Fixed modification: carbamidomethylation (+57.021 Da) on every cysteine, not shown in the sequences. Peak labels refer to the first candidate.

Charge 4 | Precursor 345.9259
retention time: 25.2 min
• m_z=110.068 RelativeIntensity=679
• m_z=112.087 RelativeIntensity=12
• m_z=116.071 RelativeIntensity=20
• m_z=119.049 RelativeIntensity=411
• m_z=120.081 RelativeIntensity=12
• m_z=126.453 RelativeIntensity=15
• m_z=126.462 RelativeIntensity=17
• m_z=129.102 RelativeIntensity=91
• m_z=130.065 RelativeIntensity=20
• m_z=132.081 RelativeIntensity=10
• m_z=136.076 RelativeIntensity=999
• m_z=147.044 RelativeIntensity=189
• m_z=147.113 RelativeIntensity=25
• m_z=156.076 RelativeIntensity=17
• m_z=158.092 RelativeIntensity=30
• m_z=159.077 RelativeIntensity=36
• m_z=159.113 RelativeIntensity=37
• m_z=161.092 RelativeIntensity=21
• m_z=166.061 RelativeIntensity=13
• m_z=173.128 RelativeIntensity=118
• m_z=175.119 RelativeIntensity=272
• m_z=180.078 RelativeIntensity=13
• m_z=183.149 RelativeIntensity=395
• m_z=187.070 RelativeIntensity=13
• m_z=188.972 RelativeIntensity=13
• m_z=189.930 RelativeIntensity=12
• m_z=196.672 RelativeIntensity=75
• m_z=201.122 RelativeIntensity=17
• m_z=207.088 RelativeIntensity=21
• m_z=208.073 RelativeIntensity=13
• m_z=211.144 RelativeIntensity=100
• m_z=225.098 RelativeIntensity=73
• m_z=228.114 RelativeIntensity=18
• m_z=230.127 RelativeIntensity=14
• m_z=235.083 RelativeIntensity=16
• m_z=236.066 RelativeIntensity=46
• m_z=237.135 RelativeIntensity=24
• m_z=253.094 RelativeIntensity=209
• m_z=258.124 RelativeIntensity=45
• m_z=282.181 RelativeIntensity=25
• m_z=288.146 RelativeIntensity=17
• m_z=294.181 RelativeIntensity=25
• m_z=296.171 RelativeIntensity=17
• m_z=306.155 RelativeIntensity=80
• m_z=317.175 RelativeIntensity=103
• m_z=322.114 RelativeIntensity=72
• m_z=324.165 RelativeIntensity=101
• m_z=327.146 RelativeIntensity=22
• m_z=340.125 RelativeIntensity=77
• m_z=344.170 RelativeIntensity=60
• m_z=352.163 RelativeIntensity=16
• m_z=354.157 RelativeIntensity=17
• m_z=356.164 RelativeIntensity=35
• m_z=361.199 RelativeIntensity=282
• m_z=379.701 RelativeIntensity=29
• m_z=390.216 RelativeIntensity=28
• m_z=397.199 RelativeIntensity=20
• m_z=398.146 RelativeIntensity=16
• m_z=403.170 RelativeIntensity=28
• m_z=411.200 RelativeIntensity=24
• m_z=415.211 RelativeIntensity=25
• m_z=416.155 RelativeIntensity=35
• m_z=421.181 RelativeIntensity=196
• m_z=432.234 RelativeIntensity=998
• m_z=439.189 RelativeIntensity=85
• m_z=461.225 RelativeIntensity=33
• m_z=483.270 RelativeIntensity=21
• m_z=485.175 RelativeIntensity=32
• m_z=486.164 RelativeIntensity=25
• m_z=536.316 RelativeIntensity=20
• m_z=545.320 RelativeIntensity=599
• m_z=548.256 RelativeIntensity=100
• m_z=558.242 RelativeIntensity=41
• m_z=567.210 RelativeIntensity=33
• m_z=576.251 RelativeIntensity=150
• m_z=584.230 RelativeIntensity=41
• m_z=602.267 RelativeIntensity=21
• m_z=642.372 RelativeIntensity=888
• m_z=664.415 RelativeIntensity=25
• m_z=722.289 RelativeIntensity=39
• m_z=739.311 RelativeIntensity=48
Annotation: y1 +R 175.119; y2 +W 361.199; y3 +A 432.234; y4 +L 545.320; y5 +P 642.372; y6(2+) +H 390.216; y8(2+) +SV 483.270; b3 +YDH 416.155; b6 +SVH 739.311; y1-17 158.092; y2-17 344.170; y3-17 415.211; b3-18 398.146; b4-18 485.175; int PL-28 183.149; int HS-18 207.088; int PL 211.144; int HS 225.098; int AW-28 230.127; int VH 237.135; int DH 253.094; int AW 258.124; int PLA 282.181; int HSV-18 306.155; int DHS-18 322.114; int HSV 324.165; int DHS 340.125; int HSVH 461.225; Imm-R-17 112.087; Imm-Y 136.076
ID: YDHSVHPLAWR [0.99]
PTMs: none
Molecular formula: C64H89N19O16
Monoisotopic mass: 1379.6735 Da
Mass error: +0.7 ppm
Bonds covered: 7 of 10
Source protein: amidase (SMACR_01628, A0A8S8ZWM5)
Location: 279-289
Organism: Sordaria macrospora
Measured neutral mass: 1379.674 Da
Order taken from the database: Y1-H3, S4-V5

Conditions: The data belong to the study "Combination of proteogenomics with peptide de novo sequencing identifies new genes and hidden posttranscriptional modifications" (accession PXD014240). Origin (species): Sordaria macrospora. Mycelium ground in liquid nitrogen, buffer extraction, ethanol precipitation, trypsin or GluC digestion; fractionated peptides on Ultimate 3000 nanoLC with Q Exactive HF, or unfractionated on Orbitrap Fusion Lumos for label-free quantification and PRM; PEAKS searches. Experimental condition: strain: R19027 (wild type); genotype: wild type; genome: PRJNA391581; material: mycelium; time: 7 days; medium: BMM liquid medium; method: trypsin digestion, pH 8. Digestion was done with trypsin.